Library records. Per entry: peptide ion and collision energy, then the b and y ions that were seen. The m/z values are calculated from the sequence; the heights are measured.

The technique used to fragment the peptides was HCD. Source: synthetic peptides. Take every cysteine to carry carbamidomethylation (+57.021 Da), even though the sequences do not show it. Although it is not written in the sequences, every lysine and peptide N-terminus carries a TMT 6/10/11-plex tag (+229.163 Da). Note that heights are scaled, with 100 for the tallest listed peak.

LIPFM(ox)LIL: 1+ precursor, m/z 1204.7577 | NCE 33
245.19 1 y2
343.25 61 b1
456.34 100 b2
553.39 3 b3
700.46 14 b4
749.43 4 y6
847.49 10 b5
862.51 3 y7
960.58 10 b6
1073.66 6 b7

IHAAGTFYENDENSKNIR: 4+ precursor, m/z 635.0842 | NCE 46
175.12 19 y1
240.66 100 b2^2
276.18 42 b3^2
288.20 4 y2
311.70 17 b4^2
340.21 17 b5^2
343.25 66 b1
380.26 2 y4^2
390.73 2 b6^2
402.25 3 y3
423.77 2 y5^2
480.31 57 b2
480.79 4 y6^2
545.31 6 y7^2
551.35 12 b3
602.83 2 y8^2
622.39 6 b4
659.85 3 y9^2
679.41 5 b5
724.37 3 y10^2
780.46 2 b6
805.90 2 y11^2

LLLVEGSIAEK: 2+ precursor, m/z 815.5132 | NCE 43
343.25 100 b1
376.28 45 y1
456.34 94 b2
505.32 19 y2
569.42 66 b3
576.36 30 y3
668.49 23 b4
689.44 6 y4
776.47 7 y5
797.53 13 b5
833.49 20 y6
854.55 8 b6
941.59 12 b7
962.54 14 y7
1054.67 2 b8
1061.60 10 y8
1125.71 2 b9
1174.69 8 y9
1254.75 2 b10
1287.77 3 y10

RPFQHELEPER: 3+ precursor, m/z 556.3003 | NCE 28
175.12 47 y1
379.73 9 b4^2
401.21 43 y3
448.26 18 b5^2
455.22 7 y7^2
512.78 40 b6^2
569.32 26 b7^2
633.84 100 b8^2
643.34 31 y5
682.37 7 b9^2
746.89 73 b10^2
772.38 16 y6
909.44 7 y7

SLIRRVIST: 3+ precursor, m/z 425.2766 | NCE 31
120.07 96 y1
207.10 58 y2
317.20 27 b1
350.24 15 b4^2
428.29 42 b5^2
430.29 100 b2
477.82 31 b6^2
479.31 8 y8^2
534.37 15 b7^2
543.37 19 b3
575.35 23 y5
577.88 15 b8^2

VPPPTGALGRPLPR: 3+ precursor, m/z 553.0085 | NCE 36
175.12 7 y1
272.17 3 y2
329.24 49 b1
426.29 3 b2
468.79 1 y9^2
482.31 10 y4
523.34 1 b3
567.84 12 y11^2
588.36 3 b10^2
616.37 33 y12^2
664.89 100 y13^2
693.43 2 b12^2
741.95 1 b13^2
778.47 2 b6
849.50 3 b7
1134.67 5 y11
1231.73 2 y12

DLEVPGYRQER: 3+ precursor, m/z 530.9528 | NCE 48
175.12 52 y1
294.66 1 y4^2
304.16 8 y2
345.20 100 b1
376.20 2 y5^2
404.71 1 y6^2
432.22 17 y3
453.23 13 y7^2
458.28 55 b2
502.77 6 y8^2
567.29 1 y9^2
587.32 57 b3
588.32 13 y4
623.83 3 y10^2
686.39 5 b4
840.47 1 b6
905.46 3 y7

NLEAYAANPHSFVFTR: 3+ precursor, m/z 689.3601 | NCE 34
175.12 15 y1
276.17 5 y2
344.21 11 b1
423.24 12 y3
447.24 45 y7^2
457.30 12 b2
495.76 63 y8^2
522.30 11 y4
552.78 5 y9^2
586.34 34 b3
588.30 6 y10^2
623.82 3 y11^2
655.84 9 b10^2
657.38 100 b4
669.37 28 y5
699.35 7 b11^2
705.35 1 y12^2
756.40 98 y6
772.89 3 b12^2
820.44 58 b5
822.42 7 b13^2
891.48 43 b6
893.46 32 y7
895.96 1 b14^2
946.48 2 b15^2
962.51 34 b7
990.52 56 y8
1076.56 33 b8
1104.56 10 y9
1175.60 6 y10
1246.63 2 y11

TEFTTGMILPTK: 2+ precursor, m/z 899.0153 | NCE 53
331.22 55 b1
376.28 39 y1
460.26 100 b2
477.32 12 y2
574.38 18 y3
607.33 36 b3
687.46 3 y4
708.38 20 b4
809.42 15 b5
866.45 26 b6
997.49 3 b7

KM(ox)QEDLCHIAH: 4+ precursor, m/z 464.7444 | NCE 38
156.08 100 y1
213.10 2 y5^3
227.11 52 y2
239.13 19 y4^2
294.22 13 b1^2
319.15 13 y5^2
340.20 24 y3
367.74 19 b2^2
375.69 9 y6^2
431.76 17 b3^2
477.26 26 y4
496.29 9 b4^2
553.80 83 b5^2
610.34 15 b6^2
637.29 13 y5
690.36 13 b7^2
750.37 2 y6